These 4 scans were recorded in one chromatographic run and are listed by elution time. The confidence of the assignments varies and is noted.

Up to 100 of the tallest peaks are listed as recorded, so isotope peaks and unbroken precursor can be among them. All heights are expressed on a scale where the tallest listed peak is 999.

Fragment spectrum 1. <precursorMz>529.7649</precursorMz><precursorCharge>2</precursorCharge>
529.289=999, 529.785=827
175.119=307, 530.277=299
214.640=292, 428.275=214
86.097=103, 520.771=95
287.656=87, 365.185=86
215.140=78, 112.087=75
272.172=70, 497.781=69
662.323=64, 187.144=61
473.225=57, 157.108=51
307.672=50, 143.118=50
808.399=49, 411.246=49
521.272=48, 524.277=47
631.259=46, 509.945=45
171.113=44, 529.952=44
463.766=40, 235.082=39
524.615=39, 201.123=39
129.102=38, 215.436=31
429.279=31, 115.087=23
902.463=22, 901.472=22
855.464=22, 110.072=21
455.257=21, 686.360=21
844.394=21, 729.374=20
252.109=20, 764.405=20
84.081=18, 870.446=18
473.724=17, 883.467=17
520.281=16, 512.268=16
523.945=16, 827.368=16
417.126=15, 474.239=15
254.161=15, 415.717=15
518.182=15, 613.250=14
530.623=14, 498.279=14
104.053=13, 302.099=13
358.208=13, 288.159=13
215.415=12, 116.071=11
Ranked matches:
#1 LTDDADPRR (fairly confident)
Organism: Frankia alni
Explained peaks: 175.119: y1 | 428.275: y3 | 86.097: immonium L/I | 365.185: y6++ | 112.087: immonium R-NH3 | 187.144: a2 | 473.225: y8++ | 157.108: y1-H2O | 307.672: y5++ | 411.246: y3-NH3 | 631.259: b6 | 429.279: y3 13C | 844.394: y7 | 729.374: y6 | 473.724: y8++ 13C | 827.368: y7-NH3 | 417.126: internal DDAD | 613.250: b6-H2O | 302.099: internal DDA

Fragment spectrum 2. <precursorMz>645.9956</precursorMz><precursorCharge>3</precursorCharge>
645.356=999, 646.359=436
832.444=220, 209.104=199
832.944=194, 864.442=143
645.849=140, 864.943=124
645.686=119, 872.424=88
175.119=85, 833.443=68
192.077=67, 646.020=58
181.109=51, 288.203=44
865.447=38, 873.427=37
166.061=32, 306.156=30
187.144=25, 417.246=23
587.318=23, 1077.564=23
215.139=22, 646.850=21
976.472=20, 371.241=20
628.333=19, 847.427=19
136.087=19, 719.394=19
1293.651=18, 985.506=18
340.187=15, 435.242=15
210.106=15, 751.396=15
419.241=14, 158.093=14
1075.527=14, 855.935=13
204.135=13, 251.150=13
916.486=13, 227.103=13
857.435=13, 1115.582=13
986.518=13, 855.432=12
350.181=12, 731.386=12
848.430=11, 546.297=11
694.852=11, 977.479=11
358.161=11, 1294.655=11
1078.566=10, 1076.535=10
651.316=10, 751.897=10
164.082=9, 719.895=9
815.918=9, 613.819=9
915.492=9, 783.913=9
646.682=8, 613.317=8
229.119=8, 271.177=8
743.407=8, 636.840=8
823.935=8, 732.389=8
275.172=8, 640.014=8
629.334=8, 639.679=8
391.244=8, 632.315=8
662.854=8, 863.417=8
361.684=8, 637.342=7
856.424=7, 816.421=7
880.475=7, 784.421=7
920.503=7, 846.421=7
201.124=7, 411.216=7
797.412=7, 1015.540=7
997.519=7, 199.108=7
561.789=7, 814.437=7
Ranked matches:
#1 AHPELVGGVGRPDTDLM[Oxidation]R (fairly confident)
Organism: Frankia alni
Explained peaks: 832.444: y16-CH4SO++ | 209.104: b2 | 832.944: y16-CH4SO++ 13C | 864.442: y16++ | 864.943: y16++ 13C | 872.424: b17-H2O++ | 175.119: y1 | 833.443: y16-CH4SO++ 13C2 | 181.109: a2 | 865.447: y16++ 13C2 | 306.156: b3 | 587.318: y5-CH4SO | 371.241: y3-CH4SO | 719.394: y14-CH4SO++ | 340.187: internal PEL | 435.242: y3 | 210.106: b2 13C | 751.396: y14++ | 158.093: y1-NH3 | 855.935: y16-H2O++ 13C | 855.432: y16-H2O++ | 694.852: y13++ | 651.316: y5 | 751.897: y14++ 13C | 719.895: y14-CH4SO++ 13C | 815.918: y15++ | 783.913: y15-CH4SO++ | 662.854: y13-CH4SO++ | 816.421: y15++ 13C | 784.421: y15-CH4SO++ 13C

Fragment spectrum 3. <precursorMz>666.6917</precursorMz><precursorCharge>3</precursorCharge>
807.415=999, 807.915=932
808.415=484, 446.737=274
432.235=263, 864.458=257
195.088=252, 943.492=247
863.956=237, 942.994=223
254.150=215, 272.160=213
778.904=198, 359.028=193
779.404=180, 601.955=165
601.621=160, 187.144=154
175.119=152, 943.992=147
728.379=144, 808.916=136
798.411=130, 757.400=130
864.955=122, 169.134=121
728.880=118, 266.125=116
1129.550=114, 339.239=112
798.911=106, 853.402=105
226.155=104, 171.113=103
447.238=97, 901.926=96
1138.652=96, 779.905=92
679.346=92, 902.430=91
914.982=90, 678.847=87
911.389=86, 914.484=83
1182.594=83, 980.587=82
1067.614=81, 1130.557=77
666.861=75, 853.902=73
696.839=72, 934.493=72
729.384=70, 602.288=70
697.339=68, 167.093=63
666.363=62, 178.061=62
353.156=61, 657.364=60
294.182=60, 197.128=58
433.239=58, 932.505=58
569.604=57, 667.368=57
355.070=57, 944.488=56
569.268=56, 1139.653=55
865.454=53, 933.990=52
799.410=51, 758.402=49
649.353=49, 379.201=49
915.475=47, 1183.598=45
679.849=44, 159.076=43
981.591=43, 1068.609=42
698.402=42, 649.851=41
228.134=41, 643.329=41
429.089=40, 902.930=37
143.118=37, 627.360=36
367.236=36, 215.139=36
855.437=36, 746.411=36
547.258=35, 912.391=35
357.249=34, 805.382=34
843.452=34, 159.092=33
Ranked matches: unassigned
A peptide near this m/z would explain some peaks: GHASPLIYSIFK (2+), giving 195.088: b2 | 266.125: b3 | 294.182: y2 | 353.156: b4 | 657.364: y5 | 980.587: y8 | 1067.614: y9 | 1138.652: y10

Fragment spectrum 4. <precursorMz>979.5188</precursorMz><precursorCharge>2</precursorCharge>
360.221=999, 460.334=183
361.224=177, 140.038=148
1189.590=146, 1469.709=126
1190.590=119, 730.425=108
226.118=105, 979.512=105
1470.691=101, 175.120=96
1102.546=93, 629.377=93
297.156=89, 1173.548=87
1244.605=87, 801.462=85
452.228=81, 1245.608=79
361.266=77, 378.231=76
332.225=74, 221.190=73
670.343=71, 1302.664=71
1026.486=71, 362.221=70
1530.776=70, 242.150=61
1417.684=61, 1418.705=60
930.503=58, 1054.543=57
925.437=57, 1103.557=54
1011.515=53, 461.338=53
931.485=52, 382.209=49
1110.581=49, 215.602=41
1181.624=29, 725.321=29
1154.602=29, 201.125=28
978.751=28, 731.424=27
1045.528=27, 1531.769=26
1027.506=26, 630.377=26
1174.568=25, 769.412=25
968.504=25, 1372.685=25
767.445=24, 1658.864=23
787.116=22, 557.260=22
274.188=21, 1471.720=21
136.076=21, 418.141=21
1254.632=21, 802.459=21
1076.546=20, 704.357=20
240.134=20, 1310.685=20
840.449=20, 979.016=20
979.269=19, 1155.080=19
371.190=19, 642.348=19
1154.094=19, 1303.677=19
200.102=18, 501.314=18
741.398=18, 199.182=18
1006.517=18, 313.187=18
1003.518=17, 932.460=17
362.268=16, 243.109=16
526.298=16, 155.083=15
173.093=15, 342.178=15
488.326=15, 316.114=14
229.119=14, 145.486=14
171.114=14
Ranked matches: unidentified

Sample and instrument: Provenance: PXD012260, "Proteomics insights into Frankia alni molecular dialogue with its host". This one is from Frankia alni ACN14a. Proteomic profiling of the nitrogen-fixing actinobacterium Frankia alni ACN14a to define proteins involved in its molecular dialogue with its actinorhizal plant host. Proteins briefly run into SDS-PAGE, excised as a single band, trypsin-digested; peptides analysed by nanoLC-MS/MS on a Q Exactive HF. Recorded for this sample: strain: ACN14a. Proteins were proteolysed with trypsin.